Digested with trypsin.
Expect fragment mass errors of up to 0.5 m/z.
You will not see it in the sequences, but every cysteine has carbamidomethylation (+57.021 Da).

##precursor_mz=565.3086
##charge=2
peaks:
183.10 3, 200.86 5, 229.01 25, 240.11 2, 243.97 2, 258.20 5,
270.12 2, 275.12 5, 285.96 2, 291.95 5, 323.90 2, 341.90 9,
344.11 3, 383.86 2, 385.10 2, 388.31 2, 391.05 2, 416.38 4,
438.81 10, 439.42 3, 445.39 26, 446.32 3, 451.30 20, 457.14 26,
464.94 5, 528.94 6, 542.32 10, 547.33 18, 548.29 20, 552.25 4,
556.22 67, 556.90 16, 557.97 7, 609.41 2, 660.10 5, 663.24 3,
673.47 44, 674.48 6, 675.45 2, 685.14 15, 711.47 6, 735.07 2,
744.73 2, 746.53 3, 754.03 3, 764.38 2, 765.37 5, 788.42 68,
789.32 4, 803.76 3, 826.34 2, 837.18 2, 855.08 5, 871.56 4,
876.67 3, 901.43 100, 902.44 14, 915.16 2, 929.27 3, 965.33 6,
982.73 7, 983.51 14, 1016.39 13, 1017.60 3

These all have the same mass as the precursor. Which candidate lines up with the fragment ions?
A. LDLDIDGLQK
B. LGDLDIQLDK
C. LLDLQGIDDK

Answer: A

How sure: 0.99
Peak labels:
b2 229.01
y2 275.12
b3 341.90
y3 388.31
y4 445.39
y4+i 446.32
y8(2+) 451.30
b4 457.14
y5-H2O or a5 542.32
b5-H2O 552.25
parent-H2O(2+) 556.22
y6 673.47
y6+i 674.48
b6 685.14
y7 788.42
y7+i 789.32
y8 901.43
y8+i 902.44
b9-H2O 965.33
b9 983.51
y9 1016.39